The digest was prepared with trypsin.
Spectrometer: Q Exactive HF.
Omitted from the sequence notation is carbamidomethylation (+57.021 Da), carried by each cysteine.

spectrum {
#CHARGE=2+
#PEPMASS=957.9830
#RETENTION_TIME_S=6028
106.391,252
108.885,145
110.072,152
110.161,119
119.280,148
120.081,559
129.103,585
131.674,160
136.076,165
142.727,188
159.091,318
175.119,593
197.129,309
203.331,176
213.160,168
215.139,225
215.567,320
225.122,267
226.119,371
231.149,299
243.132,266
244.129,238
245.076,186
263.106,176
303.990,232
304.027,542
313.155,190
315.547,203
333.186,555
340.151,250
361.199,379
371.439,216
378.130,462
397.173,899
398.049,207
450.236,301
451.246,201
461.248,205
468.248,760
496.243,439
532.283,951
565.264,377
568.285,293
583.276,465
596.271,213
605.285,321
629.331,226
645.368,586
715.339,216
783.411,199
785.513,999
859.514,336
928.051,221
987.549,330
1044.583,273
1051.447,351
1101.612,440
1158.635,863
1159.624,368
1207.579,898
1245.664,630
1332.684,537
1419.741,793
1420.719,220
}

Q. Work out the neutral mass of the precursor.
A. With 1.00728 as the proton mass, (m/z − 1.00728) × 2 = 1913.951 Da.

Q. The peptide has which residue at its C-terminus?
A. Arginine (R).

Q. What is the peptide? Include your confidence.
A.
  (pyro)-QLDGVSSSGGGGATIIAQGTR, near certain, 99%

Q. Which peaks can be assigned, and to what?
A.
  175.119 y1
  333.186 y3
  461.248 y4
  532.283 y5
  645.368 y6
  859.514 y8
  987.549 y10
  1044.583 y11
  1101.612 y12
  1158.635 y13
  1245.664 y14
  1332.684 y15
  1419.741 y16
  225.122 b2
  340.151 b3
  397.173 b4
  496.243 b5
  583.276 b6
  565.264 b6-18
  197.129 a2
  468.248 a5
  215.139 int. TI
  226.119 int. GVS-18
  244.129 int. GVS

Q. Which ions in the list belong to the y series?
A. y1, y3, y4, y5, y6, y8, y10, y11, y12, y13, y14, y15 and y16.